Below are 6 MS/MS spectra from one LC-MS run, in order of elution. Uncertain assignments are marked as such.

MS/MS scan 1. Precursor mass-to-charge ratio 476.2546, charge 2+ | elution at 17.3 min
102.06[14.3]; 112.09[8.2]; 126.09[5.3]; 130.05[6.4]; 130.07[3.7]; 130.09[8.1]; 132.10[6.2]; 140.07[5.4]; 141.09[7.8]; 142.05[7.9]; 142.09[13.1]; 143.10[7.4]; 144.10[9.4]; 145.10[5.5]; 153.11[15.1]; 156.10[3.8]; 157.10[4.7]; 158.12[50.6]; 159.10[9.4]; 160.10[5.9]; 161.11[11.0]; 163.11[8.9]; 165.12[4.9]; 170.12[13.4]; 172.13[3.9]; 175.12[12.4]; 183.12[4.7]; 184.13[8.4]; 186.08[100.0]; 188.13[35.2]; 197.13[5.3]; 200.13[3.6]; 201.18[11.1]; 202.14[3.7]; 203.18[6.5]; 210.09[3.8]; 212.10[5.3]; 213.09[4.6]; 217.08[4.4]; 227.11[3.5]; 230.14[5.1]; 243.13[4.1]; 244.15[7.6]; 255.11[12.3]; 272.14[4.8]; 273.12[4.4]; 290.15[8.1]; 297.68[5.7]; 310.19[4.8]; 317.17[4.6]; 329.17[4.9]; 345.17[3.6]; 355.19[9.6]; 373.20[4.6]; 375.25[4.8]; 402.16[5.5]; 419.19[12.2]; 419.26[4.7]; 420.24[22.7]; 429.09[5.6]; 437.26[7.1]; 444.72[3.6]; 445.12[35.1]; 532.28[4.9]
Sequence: none found

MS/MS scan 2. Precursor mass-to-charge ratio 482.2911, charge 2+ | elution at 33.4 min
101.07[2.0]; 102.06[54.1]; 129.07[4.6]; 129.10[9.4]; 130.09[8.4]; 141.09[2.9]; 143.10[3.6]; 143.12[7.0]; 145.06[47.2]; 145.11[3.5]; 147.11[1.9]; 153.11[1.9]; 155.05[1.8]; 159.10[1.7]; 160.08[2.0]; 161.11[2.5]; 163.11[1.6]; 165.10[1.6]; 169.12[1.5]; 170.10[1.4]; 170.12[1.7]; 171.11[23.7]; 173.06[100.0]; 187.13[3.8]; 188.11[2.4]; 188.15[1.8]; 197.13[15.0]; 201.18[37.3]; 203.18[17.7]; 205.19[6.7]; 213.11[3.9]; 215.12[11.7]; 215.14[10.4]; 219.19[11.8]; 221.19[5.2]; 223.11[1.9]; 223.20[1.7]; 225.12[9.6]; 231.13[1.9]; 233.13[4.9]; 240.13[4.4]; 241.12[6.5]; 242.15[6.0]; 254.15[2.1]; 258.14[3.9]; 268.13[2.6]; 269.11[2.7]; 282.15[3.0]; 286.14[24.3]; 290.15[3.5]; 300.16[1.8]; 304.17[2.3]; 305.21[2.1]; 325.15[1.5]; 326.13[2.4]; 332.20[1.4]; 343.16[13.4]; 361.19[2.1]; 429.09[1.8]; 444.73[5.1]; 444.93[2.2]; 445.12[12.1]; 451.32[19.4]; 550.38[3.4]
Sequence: [Acetyl]-GVSGLGK[iTRAQ8plex]
Assignment confidence: low
Assigned peaks:
171.11 → a(2)+
258.14 → a(3)+
268.13 → b(3)-H2O+
286.14 → b(3)+
305.21 → intact tag
325.15 → b(4)-H2O+
343.16 → b(4)+
451.32 → y(1)+

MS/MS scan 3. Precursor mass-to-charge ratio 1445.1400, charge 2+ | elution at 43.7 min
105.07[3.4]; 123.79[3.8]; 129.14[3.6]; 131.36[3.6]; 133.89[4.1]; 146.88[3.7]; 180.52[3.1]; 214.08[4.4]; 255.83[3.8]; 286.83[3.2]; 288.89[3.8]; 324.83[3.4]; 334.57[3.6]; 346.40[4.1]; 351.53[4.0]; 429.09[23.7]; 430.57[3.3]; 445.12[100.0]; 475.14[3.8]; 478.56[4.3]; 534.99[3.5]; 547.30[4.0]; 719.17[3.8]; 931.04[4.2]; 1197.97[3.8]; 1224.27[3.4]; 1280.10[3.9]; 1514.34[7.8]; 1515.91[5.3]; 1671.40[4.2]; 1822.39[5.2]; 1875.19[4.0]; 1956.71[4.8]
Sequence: no confident match

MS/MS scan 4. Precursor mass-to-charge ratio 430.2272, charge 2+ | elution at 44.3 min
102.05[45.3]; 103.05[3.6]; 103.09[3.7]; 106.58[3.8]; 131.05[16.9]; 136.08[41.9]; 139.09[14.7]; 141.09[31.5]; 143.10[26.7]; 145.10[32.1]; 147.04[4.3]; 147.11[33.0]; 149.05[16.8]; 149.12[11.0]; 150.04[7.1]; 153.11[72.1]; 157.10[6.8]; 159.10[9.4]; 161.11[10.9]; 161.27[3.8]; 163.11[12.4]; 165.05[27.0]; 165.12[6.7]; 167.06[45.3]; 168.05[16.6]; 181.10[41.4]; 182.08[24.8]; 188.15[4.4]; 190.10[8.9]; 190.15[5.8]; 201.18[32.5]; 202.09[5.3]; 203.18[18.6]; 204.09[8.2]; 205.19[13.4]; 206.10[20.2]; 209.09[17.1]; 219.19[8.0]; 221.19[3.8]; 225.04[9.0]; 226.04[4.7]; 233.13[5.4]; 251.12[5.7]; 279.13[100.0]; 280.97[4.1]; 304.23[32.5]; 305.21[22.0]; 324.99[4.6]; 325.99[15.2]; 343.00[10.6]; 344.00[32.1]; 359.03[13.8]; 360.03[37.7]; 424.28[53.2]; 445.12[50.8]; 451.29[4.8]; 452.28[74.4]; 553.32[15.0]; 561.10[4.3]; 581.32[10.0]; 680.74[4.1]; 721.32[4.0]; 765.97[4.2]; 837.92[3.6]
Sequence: unidentified

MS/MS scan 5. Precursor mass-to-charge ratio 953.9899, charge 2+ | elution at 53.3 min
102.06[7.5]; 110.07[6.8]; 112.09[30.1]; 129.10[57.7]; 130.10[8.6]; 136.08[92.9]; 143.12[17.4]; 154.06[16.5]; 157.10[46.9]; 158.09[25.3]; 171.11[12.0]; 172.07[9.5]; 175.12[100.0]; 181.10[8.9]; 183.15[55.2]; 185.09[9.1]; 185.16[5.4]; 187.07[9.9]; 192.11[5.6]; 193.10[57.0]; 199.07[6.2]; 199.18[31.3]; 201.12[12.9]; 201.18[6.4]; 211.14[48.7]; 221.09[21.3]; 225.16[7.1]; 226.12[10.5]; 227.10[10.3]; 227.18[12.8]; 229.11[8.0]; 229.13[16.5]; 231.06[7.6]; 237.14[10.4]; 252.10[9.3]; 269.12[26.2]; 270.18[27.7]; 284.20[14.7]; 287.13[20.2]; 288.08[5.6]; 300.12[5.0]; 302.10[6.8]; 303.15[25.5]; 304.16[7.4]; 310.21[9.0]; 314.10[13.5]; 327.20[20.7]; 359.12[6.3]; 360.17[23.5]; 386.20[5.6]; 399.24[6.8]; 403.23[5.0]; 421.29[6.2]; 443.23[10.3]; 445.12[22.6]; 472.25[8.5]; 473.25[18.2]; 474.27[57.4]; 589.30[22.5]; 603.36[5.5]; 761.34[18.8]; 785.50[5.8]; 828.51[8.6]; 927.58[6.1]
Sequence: none found

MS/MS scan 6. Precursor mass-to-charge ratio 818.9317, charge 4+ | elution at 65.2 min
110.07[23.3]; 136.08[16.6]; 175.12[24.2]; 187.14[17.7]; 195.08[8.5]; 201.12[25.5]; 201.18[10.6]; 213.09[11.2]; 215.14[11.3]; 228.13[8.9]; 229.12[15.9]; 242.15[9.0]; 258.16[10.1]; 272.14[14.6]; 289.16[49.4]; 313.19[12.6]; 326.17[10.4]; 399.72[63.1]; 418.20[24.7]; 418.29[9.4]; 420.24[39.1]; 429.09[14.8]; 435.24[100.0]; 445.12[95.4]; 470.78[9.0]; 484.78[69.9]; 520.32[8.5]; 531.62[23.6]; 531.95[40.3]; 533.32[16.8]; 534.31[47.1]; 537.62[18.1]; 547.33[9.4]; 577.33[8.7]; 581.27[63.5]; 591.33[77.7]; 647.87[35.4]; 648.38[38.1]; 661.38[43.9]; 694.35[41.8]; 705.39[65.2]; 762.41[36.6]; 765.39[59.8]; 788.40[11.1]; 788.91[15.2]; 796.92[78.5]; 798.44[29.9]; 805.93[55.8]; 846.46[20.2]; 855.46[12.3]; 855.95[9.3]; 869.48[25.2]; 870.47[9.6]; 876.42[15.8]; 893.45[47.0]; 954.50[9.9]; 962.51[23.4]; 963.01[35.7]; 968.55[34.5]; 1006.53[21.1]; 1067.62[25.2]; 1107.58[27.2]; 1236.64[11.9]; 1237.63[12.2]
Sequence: [iTRAQ8plex]-DIQHAVVNLDNSVVDLETLQALYENR
Assignment confidence: very high
Assigned peaks:
110.07 → immonium H
136.08 → immonium Y
175.12 → y(1)+
187.14 → TL-CO internal
201.12 → LD-CO internal
215.14 → TL internal
228.13 → NL internal
229.12 → LD internal
242.15 → IQ internal
272.14 → y(2)-NH3+
289.16 → y(2)+
313.19 → VVN internal
399.72 → b(4)++
418.20 → y(3)+
420.24 → b(1)+
435.24 → b(5)++
484.78 → b(6)++
533.32 → b(2)+
534.31 → b(7)++
581.27 → y(4)+
591.33 → b(8)++
647.87 → b(9)++
648.38 → b(9)++ iso1
661.38 → b(3)+
694.35 → y(5)+
705.39 → b(10)++
762.41 → b(11)++
765.39 → y(6)+
796.92 → b(12)-H2O++
798.44 → b(4)+
805.93 → b(12)++
846.46 → b(13)-H2O++
855.46 → b(13)++
855.95 → b(13)++ iso1
869.48 → b(5)+
870.47 → b(5)+ iso1
876.42 → y(7)-NH3+
893.45 → y(7)+
962.51 → b(15)++
963.01 → b(15)++ iso1
968.55 → b(6)+
1006.53 → y(8)+
1067.62 → b(7)+
1107.58 → y(9)+

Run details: Sample organism: Rattus rattus. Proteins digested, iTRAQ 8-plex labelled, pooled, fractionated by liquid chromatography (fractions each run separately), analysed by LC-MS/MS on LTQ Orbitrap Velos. Cleavage enzyme: trypsin. Peptides were fragmented with HCD and the spectra were recorded on LTQ Orbitrap Velos.